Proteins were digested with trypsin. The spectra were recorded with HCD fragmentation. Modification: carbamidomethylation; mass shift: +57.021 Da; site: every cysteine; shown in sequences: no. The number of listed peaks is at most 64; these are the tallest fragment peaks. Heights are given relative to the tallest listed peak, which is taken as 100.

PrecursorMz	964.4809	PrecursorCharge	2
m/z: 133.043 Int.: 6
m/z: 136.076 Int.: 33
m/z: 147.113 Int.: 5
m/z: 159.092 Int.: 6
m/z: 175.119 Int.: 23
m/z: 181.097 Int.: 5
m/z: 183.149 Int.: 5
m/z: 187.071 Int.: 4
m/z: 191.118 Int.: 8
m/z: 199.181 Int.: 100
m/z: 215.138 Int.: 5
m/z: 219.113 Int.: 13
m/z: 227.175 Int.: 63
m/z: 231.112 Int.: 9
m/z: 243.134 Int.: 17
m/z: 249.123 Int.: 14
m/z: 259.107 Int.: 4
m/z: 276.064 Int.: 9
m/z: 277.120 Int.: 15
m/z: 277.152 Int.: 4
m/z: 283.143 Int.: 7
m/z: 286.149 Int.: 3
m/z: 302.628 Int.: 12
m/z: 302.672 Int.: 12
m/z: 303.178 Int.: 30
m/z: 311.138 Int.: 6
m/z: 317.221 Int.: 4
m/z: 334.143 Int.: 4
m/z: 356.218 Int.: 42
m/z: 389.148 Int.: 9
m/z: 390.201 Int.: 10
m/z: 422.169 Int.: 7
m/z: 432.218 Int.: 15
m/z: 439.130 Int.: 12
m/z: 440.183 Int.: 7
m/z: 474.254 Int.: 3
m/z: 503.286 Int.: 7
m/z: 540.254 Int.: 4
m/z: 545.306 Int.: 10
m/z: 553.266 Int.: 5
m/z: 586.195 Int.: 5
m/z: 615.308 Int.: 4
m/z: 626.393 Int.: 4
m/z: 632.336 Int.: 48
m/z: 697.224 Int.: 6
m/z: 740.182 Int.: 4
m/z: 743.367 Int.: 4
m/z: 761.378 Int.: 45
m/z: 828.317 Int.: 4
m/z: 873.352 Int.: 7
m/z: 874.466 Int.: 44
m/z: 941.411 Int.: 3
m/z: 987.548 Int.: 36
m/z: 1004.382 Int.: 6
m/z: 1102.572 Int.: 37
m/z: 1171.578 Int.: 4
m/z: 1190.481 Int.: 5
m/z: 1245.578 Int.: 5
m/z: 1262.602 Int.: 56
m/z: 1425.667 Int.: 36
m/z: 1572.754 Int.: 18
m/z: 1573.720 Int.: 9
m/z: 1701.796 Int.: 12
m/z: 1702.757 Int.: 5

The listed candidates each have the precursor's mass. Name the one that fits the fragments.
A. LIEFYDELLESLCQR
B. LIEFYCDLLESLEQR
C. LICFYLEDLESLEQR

B. The counts of b and y ions that match are 9 for A, 17 for B and 9 for C.

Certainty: 0.99
Peaks accounted for: 175.12 [y1 +R]; 303.18 [y2 +Q]; 432.22 [y3 +E]; 545.31 [y4 +L]; 632.34 [y5 +S]; 761.38 [y6 +E]; 874.47 [y7 +L]; 987.55 [y8 +L]; 1102.57 [y9 +D]; 1262.60 [y10 +C]; 1425.67 [y11 +Y]; 1572.75 [y12 +F]; 1701.80 [y13 +E]; 227.18 [b2 +LI]; 356.22 [b3 +E]; 503.29 [b4 +F]; 941.41 [b7 +YCD]; 286.15 [y2-NH3]; 615.31 [y5-NH3]; 743.37 [y6-H2O]; 1245.58 [y10-NH3]; 199.18 [a2]; 215.14 [IE-CO internal]; 243.13 [IE internal]; 249.12 [EF-CO internal]; 259.11 [EF-H2O internal]; 276.06 [CD internal]; 277.12 [EF internal]; 283.14 [FY-CO internal]; 311.14 [FY internal]; 389.15 [CDL internal]; 390.20 [IEF internal]; 422.17 [EFY-H2O internal]; 439.13 [YCD internal]; 440.18 [EFY internal]; 553.27 [IEFY internal]; 586.20 [FYCD internal]; 133.04 [imm C(cam)]; 136.08 [imm Y]